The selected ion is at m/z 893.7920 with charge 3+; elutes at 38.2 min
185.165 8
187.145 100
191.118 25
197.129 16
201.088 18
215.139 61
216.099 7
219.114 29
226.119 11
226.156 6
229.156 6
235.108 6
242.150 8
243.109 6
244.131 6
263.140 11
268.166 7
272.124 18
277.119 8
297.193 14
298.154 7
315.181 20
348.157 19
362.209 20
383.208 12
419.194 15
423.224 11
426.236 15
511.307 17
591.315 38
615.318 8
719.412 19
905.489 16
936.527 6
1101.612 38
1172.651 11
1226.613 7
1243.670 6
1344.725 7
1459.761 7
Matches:
1) TLFAEAIQNTMDTAAPVWKPAKEF (prob. 0.90)
Molecular formula: C123H187N29O36S
Monoisotopic mass: 2678.3414 Da
Explained intensity: 91%
Bonds covered: 10 of 23
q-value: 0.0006
Protein: Putative RsbT co-antagonist protein rsbRA (NITMOv2_2687, A0A0K2GE18)
Position in protein: 51-74
Order not fixed by the main ion series: T1-L2, A4-M11, T13-A14, P16-V17, P20-A21, K22-F24
Matched peaks: 187.145: a2+ | 215.139: b2+ | 1101.612: y9+ | 591.315: y5+ | 219.114: internal FA | 191.118: internal FA-CO | 315.181: internal WK | 362.209: b3+ | 348.157: internal FAE | 719.412: y6+ | 272.124: internal AEA | 201.088: internal AE | 511.307: internal PVWK | 197.129: b2-H2O+ | 905.489: y7+ | 426.236: internal PAKE | 419.194: internal FAEA | 297.193: internal KPA | 383.208: internal PVW | 1172.651: y10+ | 423.224: y3+ | 226.119: internal TAA-H2O | 242.150: internal IQ | 277.119: y2-H2O+ | 615.318: b6-H2O+ | 216.099: internal NT | 268.166: internal APV | 1459.761: y13+ | 1344.725: y12+ | 243.109: internal QN | 226.156: internal KP | 244.131: internal TAA

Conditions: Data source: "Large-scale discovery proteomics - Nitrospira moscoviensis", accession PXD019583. Sample source (organism): Nitrospira moscoviensis. The sample: strain: M-1; genome: NZ_CP011801.1; material: cells; medium: NOB mineral salts medium with nitrite; setting: membrane bioreactor, steady state; extract: membrane protein fraction (DDM solubilised). The peptides come from proteins digested with chymotrypsin. The mass spectrometer used for acquisition was Q Exactive.